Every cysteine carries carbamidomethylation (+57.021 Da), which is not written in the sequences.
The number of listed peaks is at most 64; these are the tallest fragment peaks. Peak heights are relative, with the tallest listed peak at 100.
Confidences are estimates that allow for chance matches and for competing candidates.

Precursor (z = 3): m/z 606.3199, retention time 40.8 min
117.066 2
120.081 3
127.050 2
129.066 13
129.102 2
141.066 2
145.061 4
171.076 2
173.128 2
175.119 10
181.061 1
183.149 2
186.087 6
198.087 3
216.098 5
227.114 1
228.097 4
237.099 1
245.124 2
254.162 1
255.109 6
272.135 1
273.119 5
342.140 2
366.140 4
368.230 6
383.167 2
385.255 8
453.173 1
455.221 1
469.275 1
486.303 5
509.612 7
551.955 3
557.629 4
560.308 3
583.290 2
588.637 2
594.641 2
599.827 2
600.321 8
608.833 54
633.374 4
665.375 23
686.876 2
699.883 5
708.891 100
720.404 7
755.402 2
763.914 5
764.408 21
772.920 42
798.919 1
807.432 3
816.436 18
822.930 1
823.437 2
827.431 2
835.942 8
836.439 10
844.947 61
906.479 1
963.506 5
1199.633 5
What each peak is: 175.12 -> y1 +R, 385.26 -> y3 +PL, 486.30 -> y4 +T, 633.37 -> y5 +F, 720.40 -> y6 +S, 906.48 -> y7 +W, 963.51 -> y8 +G, 560.31 -> y9++ +R, 608.83 -> y10++ +P, 665.38 -> y11++ +L, 708.89 -> y12++ +S, 772.92 -> y13++ +Q, 816.44 -> y14++ +S, 844.95 -> y15++ +G, 129.07 -> b2 +GA, 186.09 -> b3 +G, 273.12 -> b4 +S, 368.23 -> y3-NH3, 469.28 -> y4-NH3, 1199.63 -> y10-NH3, 599.83 -> y10-H2O++, 699.88 -> y12-H2O++, 763.91 -> y13-H2O++, 764.41 -> y13-NH3++, 807.43 -> y14-H2O++, 835.94 -> y15-H2O++, 255.11 -> b4-H2O, 383.17 -> b5-H2O, 836.44 -> b9-H2O, 245.12 -> a4, 600.32 -> p-H2O+++, 117.07 -> internal-GS-CO, 127.05 -> internal-GS-H2O, 145.06 -> internal-GS, 198.09 -> internal-SQ-H2O, 216.10 -> internal-SQ, 254.16 -> internal-PR, 120.08 -> imm(F)
Peptide: GAGSQSLPRGWSFTPLR (confidence 0.99)
PTMs: none
Formula: C81H125N25O23
Calculated mass: 1815.9380 Da
Mass error: -0.1 ppm
Backbone bonds with an ion: 14 of 16
Stretches of unproven order: G1-A2, P15-L16

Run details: Fragmentation was done with HCD. Origin: chemical peptide synthesis.